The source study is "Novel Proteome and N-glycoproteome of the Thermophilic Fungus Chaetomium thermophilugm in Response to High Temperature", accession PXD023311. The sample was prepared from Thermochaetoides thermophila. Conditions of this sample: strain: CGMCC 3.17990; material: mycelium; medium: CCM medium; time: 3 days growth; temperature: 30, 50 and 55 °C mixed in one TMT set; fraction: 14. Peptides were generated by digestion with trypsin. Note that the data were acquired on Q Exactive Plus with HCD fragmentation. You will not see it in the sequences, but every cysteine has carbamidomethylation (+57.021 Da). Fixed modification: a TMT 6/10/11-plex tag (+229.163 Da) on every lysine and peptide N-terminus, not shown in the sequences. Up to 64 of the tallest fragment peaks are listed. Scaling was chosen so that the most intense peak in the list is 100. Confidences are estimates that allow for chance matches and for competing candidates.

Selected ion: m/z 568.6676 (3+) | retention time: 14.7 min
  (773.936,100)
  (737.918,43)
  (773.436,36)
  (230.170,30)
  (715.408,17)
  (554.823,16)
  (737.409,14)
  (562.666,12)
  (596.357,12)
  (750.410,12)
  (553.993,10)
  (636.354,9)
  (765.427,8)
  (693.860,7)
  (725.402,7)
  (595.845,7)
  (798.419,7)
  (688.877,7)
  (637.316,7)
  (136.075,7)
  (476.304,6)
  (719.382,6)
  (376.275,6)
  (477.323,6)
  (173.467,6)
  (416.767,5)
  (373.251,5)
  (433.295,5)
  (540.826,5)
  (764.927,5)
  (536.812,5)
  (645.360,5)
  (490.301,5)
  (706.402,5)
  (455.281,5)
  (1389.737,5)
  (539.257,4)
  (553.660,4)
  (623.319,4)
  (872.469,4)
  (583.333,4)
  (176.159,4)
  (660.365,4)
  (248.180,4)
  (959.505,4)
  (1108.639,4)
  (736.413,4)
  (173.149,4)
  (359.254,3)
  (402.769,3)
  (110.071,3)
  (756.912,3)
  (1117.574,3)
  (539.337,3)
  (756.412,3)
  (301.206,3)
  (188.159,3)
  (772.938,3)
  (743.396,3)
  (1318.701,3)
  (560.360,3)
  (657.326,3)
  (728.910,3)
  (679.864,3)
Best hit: no confident match
Measured neutral mass: 1702.981 Da